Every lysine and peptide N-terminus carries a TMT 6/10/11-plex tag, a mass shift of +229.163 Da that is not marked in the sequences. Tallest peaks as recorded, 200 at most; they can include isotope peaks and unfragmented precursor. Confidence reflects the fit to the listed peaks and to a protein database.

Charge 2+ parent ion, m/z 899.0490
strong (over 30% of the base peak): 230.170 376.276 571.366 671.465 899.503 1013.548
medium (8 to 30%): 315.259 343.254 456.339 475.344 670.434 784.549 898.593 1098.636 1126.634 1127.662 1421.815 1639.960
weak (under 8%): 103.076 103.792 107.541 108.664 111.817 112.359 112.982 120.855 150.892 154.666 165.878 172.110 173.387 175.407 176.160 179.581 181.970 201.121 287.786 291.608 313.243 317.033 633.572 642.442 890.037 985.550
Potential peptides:
#1 ILDVNDNIPVVK (99%)
Calculated monoisotopic mass: 1796.0813 Da
Matched intensity: 75%
Cleavages seen: 8 of 11
Neutral mass: 1796.083 Da
Matched peaks:
m/z 376.276: y1
m/z 475.344: y2
m/z 671.465: y4
m/z 784.549: y5
m/z 1127.662: y8
m/z 343.254: b1
m/z 456.339: b2
m/z 571.366: b3
m/z 670.434: b4
m/z 1013.548: b7
m/z 1126.634: b8
m/z 1421.815: b11
m/z 315.259: a1
m/z 642.442: a4
m/z 985.550: a7
m/z 1098.636: a8
m/z 890.037: p-18^2
m/z 230.170: whole tag

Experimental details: organism=Canis lupus familiaris. Time-resolved APEX2 proximity proteomics of ZO-1 in MDCK-II cells after a calcium switch, to follow how tight junction composition changes during belt assembly. Samples are compared with the calcium-depleted state (time zero) using TMT10plex labelling. Proteins were digested with trypsin. Instrument: Orbitrap Fusion Lumos.